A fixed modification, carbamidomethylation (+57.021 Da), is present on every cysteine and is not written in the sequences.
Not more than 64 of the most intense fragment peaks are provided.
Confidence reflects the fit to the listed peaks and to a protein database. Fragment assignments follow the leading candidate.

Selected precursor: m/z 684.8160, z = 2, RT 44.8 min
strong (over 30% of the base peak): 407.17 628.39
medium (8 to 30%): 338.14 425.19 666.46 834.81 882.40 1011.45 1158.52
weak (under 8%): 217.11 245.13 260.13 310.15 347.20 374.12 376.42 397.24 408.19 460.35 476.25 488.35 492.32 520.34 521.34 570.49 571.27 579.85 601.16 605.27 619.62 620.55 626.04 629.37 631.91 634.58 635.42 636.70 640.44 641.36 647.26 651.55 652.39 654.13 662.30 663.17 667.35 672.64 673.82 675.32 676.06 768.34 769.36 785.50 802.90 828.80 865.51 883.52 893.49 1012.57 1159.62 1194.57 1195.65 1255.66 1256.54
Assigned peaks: y3 +WDR 476.25, y4 +E 605.27, y5 +Y 768.34, y6 +N 882.40, y7 +E 1011.45, y8 +F 1158.52, y8²⁺ 579.85, y9 +P 1255.66, y9²⁺ 628.39, b7 893.49, b9 +WD 1194.57, y5 M+1 769.36, y6 M+1 883.52, y7 M+1 1012.57, y8 M+1 1159.62, b9 M+1 1195.65, y9 M+1 1256.54
Matches:
#1 IPFENYEWDR | near certain
PTMs: none | Theoretical neutral mass: 1367.6146 Da | Source protein: 3-hydroxy-3-methylglutaryl coenzyme A reductase (Tb06.26G9.610, Q587C0) | Protein's organism: Trypanosoma brucei

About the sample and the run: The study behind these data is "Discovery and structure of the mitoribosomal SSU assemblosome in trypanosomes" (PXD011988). Source species: Trypanosoma brucei brucei TREU927. Sample conditions: strain: TREU927; material: affinity-purified mitoribosomal small subunit assembly intermediate. Digestion enzyme: trypsin. Data acquired on LTQ Orbitrap Elite. Fragment m/z values are accurate only to about 0.5.